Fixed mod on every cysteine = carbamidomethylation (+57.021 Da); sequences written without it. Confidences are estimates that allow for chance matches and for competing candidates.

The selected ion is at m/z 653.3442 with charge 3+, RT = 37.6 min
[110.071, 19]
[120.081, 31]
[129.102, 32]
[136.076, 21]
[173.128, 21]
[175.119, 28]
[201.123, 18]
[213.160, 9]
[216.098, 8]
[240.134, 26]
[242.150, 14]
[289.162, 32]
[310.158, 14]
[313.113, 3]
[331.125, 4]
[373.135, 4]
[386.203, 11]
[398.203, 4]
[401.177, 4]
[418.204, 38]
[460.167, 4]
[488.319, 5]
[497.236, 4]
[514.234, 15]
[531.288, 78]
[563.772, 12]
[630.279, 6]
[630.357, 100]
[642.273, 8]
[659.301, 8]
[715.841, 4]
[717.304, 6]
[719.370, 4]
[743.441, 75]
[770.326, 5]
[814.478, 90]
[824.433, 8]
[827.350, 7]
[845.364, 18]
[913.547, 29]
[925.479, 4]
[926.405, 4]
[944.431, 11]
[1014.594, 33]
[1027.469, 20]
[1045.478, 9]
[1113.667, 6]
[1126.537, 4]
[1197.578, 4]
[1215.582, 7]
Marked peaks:
ion	m/z
y1	175.119
y2	289.162
y3	418.204
y4	531.288
y5	630.357
y6	743.441
y7	814.478
y8	913.547
y9	1014.594
y10	1113.667
b4	386.203
b6	630.279
b7	717.304
b8	845.364
b9	944.431
b10	1045.478
b12	1215.582
y3-NH3	401.177
b3-H2O	240.134
b5-H2O	497.236
b8-H2O	827.350
b10-H2O	1027.469
b11-H2O	1126.537
b12-H2O	1197.578
internal-SL-CO	173.128
internal-SL	201.123
internal-IV	213.160
internal-SQ	216.098
internal-LQ	242.150
internal-DSQ-H2O	313.113
internal-DSQ	331.125
internal-QED	373.135
internal-QEDS	460.167
ID: GSLQEDSQVTVAIVLENR, confident, 99%
Chemical formula: C82H140N24O31 | Theoretical neutral mass: 1957.0116 Da | Mass error: -0.4 ppm | Share of listed intensity explained: 79% | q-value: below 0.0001 | Protein: AP-3 complex subunit delta-1 (AP3D1, O14617) | Residues: 939-956 | Species: Homo sapiens | Observed mass: 1957.011 Da | Order not shown by the fragments: G1-Q4, E5-D6

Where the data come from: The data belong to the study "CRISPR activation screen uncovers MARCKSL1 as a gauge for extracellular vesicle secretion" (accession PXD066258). Species sampled: Homo sapiens. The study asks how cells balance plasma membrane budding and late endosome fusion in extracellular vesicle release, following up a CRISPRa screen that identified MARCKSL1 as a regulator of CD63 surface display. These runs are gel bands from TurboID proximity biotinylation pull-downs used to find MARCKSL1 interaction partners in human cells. The digesting enzyme was trypsin. The data were collected using HCD fragmentation.